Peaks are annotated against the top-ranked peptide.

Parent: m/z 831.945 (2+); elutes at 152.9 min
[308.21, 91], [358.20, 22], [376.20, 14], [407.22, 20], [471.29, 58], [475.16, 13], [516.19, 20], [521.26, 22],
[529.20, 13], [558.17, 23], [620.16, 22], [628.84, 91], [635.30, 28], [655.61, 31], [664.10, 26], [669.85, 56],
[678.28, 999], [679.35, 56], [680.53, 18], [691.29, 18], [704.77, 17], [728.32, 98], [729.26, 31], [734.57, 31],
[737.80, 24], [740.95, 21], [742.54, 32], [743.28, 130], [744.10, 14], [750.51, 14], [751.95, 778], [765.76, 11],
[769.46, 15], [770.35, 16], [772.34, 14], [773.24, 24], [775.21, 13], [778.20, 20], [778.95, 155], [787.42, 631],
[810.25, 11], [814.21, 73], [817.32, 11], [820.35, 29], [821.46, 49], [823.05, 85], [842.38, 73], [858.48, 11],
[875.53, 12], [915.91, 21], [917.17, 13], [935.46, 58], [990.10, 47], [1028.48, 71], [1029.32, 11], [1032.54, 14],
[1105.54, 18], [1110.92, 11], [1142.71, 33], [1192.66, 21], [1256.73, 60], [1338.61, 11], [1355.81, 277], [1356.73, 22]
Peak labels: {"308.21": "y3 +FAA", "407.22": "y4 +V", "521.26": "y5 +N", "635.30": "y6 +N", "821.46": "y7 +W", "935.46": "y8 +N", "1192.66": "y11 +SGL", "358.20": "b1 +[+229.1629]-Q", "471.29": "b2 +L", "728.32": "b5 +SGL", "842.38": "b6 +N", "1028.48": "b7 +W", "1142.71": "b8 +N", "1256.73": "b9 +N", "1355.81": "b10 +V", "823.05": "parent-H2O²⁺", "729.26": "b5 13C", "1029.32": "b7 13C", "1356.73": "b10 13C"}
ID: [+229.1629]-QLSGLNWNNVFAA 99%
Matched intensity: 24%; Neutral mass: 1661.875 Da

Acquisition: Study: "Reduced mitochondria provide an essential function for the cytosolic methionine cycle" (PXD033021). Sample: Paratrimastix pyriformis. Experimental condition: material: cells; tmt channels: differential centrifugation subcellular fractions (LOPIT). Digestion: trypsin. The mass spectrometer used was Orbitrap Fusion, with CID as the fragmentation method. Fragments were measured at unit resolution, so match them within 0.5 m/z.